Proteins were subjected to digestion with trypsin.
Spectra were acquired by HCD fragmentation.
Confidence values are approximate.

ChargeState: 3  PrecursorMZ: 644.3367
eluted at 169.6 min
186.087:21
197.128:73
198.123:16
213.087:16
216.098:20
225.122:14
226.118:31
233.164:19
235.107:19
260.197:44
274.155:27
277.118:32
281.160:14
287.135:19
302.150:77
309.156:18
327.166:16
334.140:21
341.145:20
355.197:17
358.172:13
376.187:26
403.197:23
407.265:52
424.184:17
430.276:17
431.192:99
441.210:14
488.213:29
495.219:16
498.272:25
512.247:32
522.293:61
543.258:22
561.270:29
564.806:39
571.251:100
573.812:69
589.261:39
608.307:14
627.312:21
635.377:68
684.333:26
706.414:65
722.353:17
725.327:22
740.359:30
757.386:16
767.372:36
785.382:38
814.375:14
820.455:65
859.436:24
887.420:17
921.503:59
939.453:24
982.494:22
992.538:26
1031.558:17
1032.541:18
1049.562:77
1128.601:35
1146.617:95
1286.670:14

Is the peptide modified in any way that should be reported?
Modifications to report: none.

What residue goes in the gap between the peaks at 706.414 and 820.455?
Subtraction gives 114.041, which matches the residue mass of asparagine (N) (114.043).

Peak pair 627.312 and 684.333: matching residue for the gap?
The interval measures 57.021 and matches glycine (G), residue mass 57.021.

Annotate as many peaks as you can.
260.20 (y2), 407.27 (y3), 522.29 (y4), 635.38 (y5), 706.41 (y6), 820.46 (y7), 921.50 (y8), 992.54 (y9), 1049.56 (y10), 1146.62 (y11), 573.81 (y11 2+), 197.13 (b2), 498.27 (b5), 627.31 (b6), 684.33 (b7), 785.38 (b8), 939.45 (b10), 1031.56 (y10-H2O), 1032.54 (y10-NH3), 1128.60 (y11-H2O), 564.81 (y11-H2O 2+), 1286.67 (y13-H2O), 767.37 (b8-H2O), 757.39 (a8), 186.09 (NA internal), 216.10 (TN internal), 226.12 (PGA internal), 277.12 (FE internal), 287.14 (ATN internal), 302.15 (PGF internal), 327.17 (TPGA internal), 334.14 (GFE internal), 358.17 (ATNA internal), 376.19 (IDF internal), 431.19 (PGFE internal), 441.21 (PGATN internal), 488.21 (PGFEG internal), 512.25 (PGATNA internal), 589.26 (PGFEGT internal)

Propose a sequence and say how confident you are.
PVPGFEGTPGATNAIDFLK (99%)

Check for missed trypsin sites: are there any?
No site was missed.